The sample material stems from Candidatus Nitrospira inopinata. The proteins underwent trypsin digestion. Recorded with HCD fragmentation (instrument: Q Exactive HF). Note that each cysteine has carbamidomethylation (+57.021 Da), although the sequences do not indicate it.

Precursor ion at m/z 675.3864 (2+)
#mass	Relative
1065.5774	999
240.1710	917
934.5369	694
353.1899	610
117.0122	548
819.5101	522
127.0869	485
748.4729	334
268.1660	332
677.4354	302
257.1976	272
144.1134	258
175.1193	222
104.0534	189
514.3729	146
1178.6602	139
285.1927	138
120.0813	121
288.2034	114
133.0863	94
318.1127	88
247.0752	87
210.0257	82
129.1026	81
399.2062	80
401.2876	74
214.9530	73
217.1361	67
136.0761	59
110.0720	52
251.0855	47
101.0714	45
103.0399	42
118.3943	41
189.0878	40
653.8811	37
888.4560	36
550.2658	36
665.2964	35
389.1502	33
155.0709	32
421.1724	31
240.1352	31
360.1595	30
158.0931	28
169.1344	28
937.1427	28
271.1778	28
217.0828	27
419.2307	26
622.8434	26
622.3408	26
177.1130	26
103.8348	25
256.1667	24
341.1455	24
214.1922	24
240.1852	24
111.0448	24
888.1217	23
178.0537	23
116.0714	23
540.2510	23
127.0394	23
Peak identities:
104.0534 imm. M
136.0761 imm. Y
144.1134 a1
158.0931 y1-17
175.1193 y1
247.0752 internal MD
257.1976 a2
268.1660 b2-17
271.1778 y2-17
285.1927 b2
288.2034 y2
318.1127 internal MDA
360.1595 internal LMD
389.1502 internal MDAA
399.2062 b3-17
401.2876 y3
419.2307 internal AAYL
421.1724 internal DAAY
514.3729 y4
677.4354 y5
748.4729 y6
819.5101 y7
934.5369 y8
1065.5774 y9
1178.6602 y10
Hits:
1) K[Carbamyl]LMDAAYLILR - probable
Calculated monoisotopic mass: 1348.7537 Da
Mass error: +3.4 ppm
Taxon: Candidatus Nitrospira
Order not fixed by the main ion series: none